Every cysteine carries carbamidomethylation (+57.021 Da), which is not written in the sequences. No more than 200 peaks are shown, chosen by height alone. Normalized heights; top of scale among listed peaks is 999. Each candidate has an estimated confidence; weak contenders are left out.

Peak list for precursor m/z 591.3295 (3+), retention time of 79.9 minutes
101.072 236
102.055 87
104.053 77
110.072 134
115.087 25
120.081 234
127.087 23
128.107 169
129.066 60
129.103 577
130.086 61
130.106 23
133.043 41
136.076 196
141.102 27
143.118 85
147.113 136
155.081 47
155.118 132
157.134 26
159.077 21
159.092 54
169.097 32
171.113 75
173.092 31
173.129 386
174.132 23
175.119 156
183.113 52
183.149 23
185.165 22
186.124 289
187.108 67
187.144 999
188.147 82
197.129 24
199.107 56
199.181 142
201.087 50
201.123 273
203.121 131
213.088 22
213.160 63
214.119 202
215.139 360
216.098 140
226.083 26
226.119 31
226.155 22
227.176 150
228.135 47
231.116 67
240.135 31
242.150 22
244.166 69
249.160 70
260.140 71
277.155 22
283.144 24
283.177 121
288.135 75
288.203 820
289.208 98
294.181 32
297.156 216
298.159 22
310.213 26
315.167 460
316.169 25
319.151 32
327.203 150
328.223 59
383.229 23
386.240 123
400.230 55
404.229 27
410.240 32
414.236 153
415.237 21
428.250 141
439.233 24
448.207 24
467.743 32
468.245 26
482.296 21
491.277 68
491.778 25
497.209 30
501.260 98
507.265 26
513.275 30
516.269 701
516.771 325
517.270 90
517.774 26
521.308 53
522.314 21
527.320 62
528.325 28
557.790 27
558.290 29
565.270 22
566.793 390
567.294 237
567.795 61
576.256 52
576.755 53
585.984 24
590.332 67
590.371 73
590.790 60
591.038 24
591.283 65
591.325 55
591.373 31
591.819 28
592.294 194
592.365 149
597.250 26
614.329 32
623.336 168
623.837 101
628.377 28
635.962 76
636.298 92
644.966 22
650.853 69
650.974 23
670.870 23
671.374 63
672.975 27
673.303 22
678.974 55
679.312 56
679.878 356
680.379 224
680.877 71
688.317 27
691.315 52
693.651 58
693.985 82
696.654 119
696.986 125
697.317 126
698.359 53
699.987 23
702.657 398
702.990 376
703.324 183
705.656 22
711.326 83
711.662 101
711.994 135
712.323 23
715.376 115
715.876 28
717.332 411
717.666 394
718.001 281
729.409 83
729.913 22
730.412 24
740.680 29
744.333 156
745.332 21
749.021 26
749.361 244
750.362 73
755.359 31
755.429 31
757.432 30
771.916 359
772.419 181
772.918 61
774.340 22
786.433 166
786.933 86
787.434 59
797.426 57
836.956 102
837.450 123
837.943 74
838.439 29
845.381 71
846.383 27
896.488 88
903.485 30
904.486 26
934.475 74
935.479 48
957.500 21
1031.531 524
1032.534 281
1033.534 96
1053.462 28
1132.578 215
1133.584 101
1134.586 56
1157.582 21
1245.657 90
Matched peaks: imm Q = 101.07, imm M = 104.05, a2+ = 173.13, a2+ 13C = 174.13, y1+ = 175.12, b2-H2O+ = 183.11, b2+ = 201.12, internal PGK = 283.18, y2+ = 288.20, y2+ 13C = 289.21, b3-H2O+ = 297.16, b3-H2O+ 13C = 298.16, internal LIT-H2O = 310.21, b3+ = 315.17, b3+ 13C = 316.17, internal NVL = 327.20, internal LIT = 328.22, a4+ = 386.24, b4+ = 414.24, b4+ 13C = 415.24, internal TNVL = 428.25, y7++ = 439.23, y8++ = 467.74, y8++ 13C = 468.25, y9-H2O++ = 507.27, y9++ = 516.27, y9++ 13C = 516.77, y9++ 13C2 = 517.27, y9++ 13C3 = 517.77, b5+ = 527.32, b5+ 13C = 528.33, y10-H2O++ = 557.79, y10-H2O++ 13C = 558.29, y10++ = 566.79, y10++ 13C = 567.29, y10++ 13C2 = 567.80, y11-H2O++ = 614.33, y11++ = 623.34, y11++ 13C = 623.84, y12-H2O++ = 670.87, y12++ = 679.88, y12++ 13C = 680.38, y12++ 13C2 = 680.88, y13++ = 729.41, y13++ 13C = 729.91, y13++ 13C2 = 730.41, y6+ = 749.36, y6+ 13C = 750.36, y14++ = 786.43, y14++ 13C = 786.93, y14++ 13C2 = 787.43, y15++ = 836.96, y8+ = 934.48, y8+ 13C = 935.48, y9+ = 1031.53, y9+ 13C = 1032.53, y9+ 13C2 = 1033.53, y10+ = 1132.58, y10+ 13C = 1133.58, y10+ 13C2 = 1134.59, y11+ = 1245.66
Proposed peptide: VTNVLITPGKSQMDLR (confidence 0.99)
Share of listed intensity explained: 42%; Organism: Homo sapiens; Neutral mass: 1770.967 Da; Order taken from the database: S11-D14

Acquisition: The specimen is from Homo sapiens. Sample details: strain: K562; material: cytoplasmic fraction; extract: total protein; method: nanoLC-MS/MS Q Exactive Plus, data-dependent. Digestion was done with trypsin. Fragmentation: HCD.